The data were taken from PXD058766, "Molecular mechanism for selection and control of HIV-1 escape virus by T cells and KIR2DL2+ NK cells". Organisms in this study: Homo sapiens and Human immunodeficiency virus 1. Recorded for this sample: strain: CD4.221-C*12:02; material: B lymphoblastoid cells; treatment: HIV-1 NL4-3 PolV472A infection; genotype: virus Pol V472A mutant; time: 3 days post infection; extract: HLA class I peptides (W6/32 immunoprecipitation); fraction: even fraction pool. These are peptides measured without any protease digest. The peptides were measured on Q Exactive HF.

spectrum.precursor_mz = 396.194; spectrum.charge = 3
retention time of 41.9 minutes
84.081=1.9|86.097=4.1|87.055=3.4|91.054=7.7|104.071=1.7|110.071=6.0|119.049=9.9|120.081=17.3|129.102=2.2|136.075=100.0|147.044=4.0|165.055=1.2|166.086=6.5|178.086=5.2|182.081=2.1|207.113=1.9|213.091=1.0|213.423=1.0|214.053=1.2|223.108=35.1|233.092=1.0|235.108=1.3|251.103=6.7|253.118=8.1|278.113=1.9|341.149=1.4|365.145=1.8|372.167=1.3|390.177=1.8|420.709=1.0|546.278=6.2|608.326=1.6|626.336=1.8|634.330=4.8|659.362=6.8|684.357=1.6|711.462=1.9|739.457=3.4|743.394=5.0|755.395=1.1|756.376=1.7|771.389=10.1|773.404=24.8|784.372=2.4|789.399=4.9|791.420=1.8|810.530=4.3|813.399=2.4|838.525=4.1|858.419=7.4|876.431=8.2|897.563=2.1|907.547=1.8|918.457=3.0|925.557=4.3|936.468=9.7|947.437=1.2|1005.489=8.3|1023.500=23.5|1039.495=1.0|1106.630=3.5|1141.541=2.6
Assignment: YSYNIRHSF
Chance of being right: 99%
Mods: none; Explained intensity: 69%; Backbone bonds with an ion: 8 of 8; From protein: DNA primase large subunit (PRIM2, P49643); Stretches of unproven order: none
What each peak is:
imm. Y 136.075
a2 223.108
y6 773.404
y8 1023.500
imm. F 120.081
y7 936.468
y8-H2O 1005.489
y2 253.118
y5 659.362
b2 251.103
y1 166.086
y4 546.278
imm. H 110.071
imm. L/I 86.097
imm. N 87.055
y7-H2O 918.457
internal-YN 278.113
y3 390.177
internal-SYN 365.145
y6-NH3 756.376
y2-H2O 235.108
y3-H2O 372.167
y6-H2O 755.395
b2-H2O 233.092